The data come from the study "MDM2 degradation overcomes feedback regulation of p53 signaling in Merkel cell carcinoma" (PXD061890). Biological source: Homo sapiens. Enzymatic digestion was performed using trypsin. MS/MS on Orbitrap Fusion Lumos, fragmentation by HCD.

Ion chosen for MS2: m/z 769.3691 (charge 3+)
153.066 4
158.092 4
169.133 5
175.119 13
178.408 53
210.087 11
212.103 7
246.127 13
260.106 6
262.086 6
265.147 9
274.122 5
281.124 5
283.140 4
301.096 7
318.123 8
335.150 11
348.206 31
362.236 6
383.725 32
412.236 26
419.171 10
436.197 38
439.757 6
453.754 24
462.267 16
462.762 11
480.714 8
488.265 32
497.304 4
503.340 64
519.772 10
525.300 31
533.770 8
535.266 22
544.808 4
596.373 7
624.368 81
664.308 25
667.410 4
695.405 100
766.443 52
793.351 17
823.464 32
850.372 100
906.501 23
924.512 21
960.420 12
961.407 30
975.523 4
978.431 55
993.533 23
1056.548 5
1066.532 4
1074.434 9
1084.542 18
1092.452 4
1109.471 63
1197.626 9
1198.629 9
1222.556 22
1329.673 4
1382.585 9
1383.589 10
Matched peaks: 158.092 y1-NH3; 175.119 y1; 210.087 y3-NH3(2+); 246.127 C[Carbamidomethyl]L-CO internal; 260.106 MQ internal; 262.086 TC[Carbamidomethyl] internal; 274.122 C[Carbamidomethyl]L internal; 318.123 y2-NH3; 335.150 y2; 362.236 b1; 419.171 y3-NH3; 436.197 y3; 480.714 y8-H2O(2+); 497.304 a2; 525.300 b2; 535.266 y4; 596.373 a3; 624.368 b3; 664.308 y5; 667.410 a4; 695.405 b4; 766.443 b5; 793.351 y6; 823.464 b6; 850.372 y7; 906.501 b7-H2O; 924.512 b7; 960.420 y8-H2O; 961.407 y8-NH3; 978.431 y8; 1056.548 a8; 1066.532 b8-H2O; 1084.542 b8; 1092.452 y9-NH3; 1109.471 y9; 1197.626 b9; 1198.629 b9+i; 1222.556 y10; 1382.585 y11; 1383.589 y11+i
Leading candidate: [TMTpro]-GYVAAGTC[Carbamidomethyl]LMQGEEVTC[Carbamidomethyl]R
Confidence: confident
Modifications: a TMTpro tag on the N-terminus, carbamidomethylation on C8 and carbamidomethylation on C17; Calculated monoisotopic mass: 2305.0826 Da; Matched intensity: 70%; From protein: Cleavage and polyadenylation specificity factor subunit 1 (CPSF1, Q10570); Taxon: Homo sapiens; Neutral mass: 2305.085 Da; Residues whose order the peaks leave open: none